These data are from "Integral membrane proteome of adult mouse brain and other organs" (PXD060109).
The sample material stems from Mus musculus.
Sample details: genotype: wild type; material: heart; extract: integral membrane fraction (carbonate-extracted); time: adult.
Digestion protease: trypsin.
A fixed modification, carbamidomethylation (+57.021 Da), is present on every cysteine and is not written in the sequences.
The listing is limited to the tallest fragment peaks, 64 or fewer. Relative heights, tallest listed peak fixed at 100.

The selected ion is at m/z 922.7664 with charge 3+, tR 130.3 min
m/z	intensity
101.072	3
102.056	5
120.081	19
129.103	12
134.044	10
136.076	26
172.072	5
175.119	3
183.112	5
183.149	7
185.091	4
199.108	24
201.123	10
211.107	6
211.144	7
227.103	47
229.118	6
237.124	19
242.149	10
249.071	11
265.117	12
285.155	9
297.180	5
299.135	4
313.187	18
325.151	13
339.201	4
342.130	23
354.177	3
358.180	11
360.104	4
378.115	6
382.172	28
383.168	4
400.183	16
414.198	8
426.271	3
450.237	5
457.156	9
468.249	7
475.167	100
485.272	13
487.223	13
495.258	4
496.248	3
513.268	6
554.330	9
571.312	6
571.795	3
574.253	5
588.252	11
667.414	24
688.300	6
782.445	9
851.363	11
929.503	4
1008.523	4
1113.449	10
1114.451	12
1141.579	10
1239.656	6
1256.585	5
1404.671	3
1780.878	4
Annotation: 134.044 = y1 +D, 249.071 = y2 +D, 378.115 = y3 +E, 475.167 = y4 +P, 588.252 = y5 +L, 1141.579 = y10, 229.118 = b2 +EV, 400.183 = b4 +NG, 513.268 = b5 +L, 360.104 = y3-H2O, 457.156 = y4-H2O, 211.107 = b2-H2O, 325.151 = b3-H2O, 382.172 = b4-H2O, 495.258 = b5-H2O, 102.056 = a1, 201.123 = a2, 485.272 = a5, 172.072 = int. NG, 183.149 = int. LP-CO, 185.091 = int. PS, 199.108 = int. PE-CO, 211.144 = int. LP, 227.103 = int. PE, 242.149 = int. IQ, 285.155 = int. NGL, 313.187 = int. PSK, 339.201 = int. QLP, 342.130 = int. PED, 358.180 = int. PIM[Oxidation], 426.271 = int. PSKI, 468.249 = int. QLPE, 487.223 = int. PIM[Oxidation]E, 554.330 = int. PSKIQ, 574.253 = int. PIM[Oxidation]ES, 667.414 = int. PSKIQL, 688.300 = int. PIM[Oxidation]ESN, 101.072 = Imm-Q, 120.081 = Imm-F, 136.076 = Imm-Y
Match: EVNGLPIM[Oxidation]ESNYFDPSKIQLPEDD
P(correct): 90%
Lower-ranked matches: none
Chemical formula: C121H184N28O44S; Theoretical neutral mass: 2765.2742 Da; Mass error: +1.1 ppm; Explained intensity: 77%; Backbone bonds with an ion: 9 of 23; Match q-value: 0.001; Protein's organism: Mus musculus; Precursor neutral mass: 2765.277 Da; Residues the ladder does not order: E1-V2, N3-G4, P6-D14, P15-Q19